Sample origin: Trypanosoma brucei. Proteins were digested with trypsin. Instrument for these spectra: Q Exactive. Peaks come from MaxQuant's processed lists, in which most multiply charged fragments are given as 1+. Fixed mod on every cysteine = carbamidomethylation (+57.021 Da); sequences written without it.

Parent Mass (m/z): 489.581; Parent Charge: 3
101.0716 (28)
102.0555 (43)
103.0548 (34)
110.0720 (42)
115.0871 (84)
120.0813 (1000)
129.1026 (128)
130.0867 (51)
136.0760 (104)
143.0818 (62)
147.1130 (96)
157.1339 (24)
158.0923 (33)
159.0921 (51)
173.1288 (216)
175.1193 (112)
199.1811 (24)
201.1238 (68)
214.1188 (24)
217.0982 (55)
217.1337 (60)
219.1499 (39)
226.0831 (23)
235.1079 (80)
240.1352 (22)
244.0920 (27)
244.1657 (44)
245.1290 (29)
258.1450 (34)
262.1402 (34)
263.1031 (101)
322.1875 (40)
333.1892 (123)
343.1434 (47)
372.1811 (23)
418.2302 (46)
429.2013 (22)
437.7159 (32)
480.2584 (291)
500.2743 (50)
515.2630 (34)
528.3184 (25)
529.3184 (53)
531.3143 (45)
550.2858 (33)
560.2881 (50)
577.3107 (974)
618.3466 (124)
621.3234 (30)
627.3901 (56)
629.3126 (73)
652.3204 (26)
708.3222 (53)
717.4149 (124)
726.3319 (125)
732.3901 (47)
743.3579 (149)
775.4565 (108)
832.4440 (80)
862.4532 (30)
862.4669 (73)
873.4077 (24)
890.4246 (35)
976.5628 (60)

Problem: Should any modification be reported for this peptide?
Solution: None.

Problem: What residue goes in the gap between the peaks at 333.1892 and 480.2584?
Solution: Here the gap is 147.0692, a match for phenylalanine (F) with its residue mass of 147.0684.

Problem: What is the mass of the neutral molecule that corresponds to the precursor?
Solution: 1465.721 Da, the result of (m/z minus 1.00728) times 3.

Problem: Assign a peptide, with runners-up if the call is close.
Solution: {"KEELENFPFSAR": "99%"}

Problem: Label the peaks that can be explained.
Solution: {"102.0555": "imm E", "120.0813": "imm F", "158.0923": "y1-NH3", "175.1193": "y1", "217.0982": "internal FS-H2O", "217.1337": "internal FP-CO", "226.0831": "internal EN-H2O", "235.1079": "internal FS", "240.1352": "b2-H2O", "244.0920": "internal EN", "245.1290": "internal FP", "258.1450": "b2", "333.1892": "y3", "372.1811": "b6++", "480.2584": "y4", "500.2743": "b4", "560.2881": "y5-NH3", "577.3107": "y5", "629.3126": "b5", "726.3319": "b6-NH3", "743.3579": "b6", "873.4077": "b7-NH3", "890.4246": "b7"}

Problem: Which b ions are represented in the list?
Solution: b2, b4, b5, b6 and b7.

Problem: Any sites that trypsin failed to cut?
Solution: 1, C-terminal to K1.